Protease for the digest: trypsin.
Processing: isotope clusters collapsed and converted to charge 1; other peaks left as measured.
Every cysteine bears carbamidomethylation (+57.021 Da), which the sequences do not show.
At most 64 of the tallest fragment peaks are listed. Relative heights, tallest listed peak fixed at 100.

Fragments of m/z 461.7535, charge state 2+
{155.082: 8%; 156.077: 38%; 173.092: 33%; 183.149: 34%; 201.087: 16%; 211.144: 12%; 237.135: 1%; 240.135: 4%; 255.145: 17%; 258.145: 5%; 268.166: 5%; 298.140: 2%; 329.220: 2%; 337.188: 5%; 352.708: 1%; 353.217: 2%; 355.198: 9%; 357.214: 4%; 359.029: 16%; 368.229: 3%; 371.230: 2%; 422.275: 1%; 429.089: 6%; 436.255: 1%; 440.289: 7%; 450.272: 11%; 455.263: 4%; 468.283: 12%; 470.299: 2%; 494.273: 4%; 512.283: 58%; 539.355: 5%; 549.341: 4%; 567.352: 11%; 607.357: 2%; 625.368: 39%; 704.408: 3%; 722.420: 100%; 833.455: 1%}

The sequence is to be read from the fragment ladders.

Converting the precursor at m/z 461.7535 (2+) to neutral mass gives 921.492 Da.

From the C-terminus, the y series, with water plus one proton (19.018) as its origin:
y1 156.077: +137.059 = H
y2 255.145: +99.068 = V
y3 368.229: +113.084 = L/I
y4 455.263: +87.034 = S
y5 512.283: +57.020 = G
y6 625.368: +113.085 = L/I
y7 722.420: +97.052 = P
Remainder from the last y ion to MH+: 200.08 = a gap that fits A + E (order open)

With a proton (1.007) as the starting point, the b ladder from the N-terminus reads:
b2 201.087: +200.080 = a gap that fits A + E (order open)
b3 298.140: +97.053 = P

Result: {200.080}PLGSLVH, incomplete where a mass is shown. L = Leu or Ile.

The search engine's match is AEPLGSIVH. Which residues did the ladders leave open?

- AE: calculated 200.080, observed 200.080
Peptide mass: 921.492 Da (calculated).

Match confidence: 0.99
Labelled peaks:
| m/z | ion |
|---|---|
| 156.077 | y1 |
| 255.145 | y2 |
| 368.229 | y3 |
| 455.263 | y4 |
| 512.283 | y5 |
| 625.368 | y6 |
| 722.420 | y7 |
| 201.087 | b2 |
| 298.140 | b3 |
| 237.135 | y2-H2O |
| 494.273 | y5-H2O |
| 607.357 | y6-H2O |
| 704.408 | y7-H2O |
| 352.708 | y7-H2O++ |
| 833.455 | y8-H2O |
| 173.092 | a2 |
| 183.149 | internal-PL-CO |
| 211.144 | internal-PL |
| 240.135 | internal-LGS-H2O |
| 258.145 | internal-LGS |
| 268.166 | internal-PLG |
| 355.198 | internal-PLGS |
| 357.214 | internal-GSIV |
| 371.230 | internal-LGSI |
| 468.283 | internal-PLGSI |
| 567.352 | internal-PLGSIV |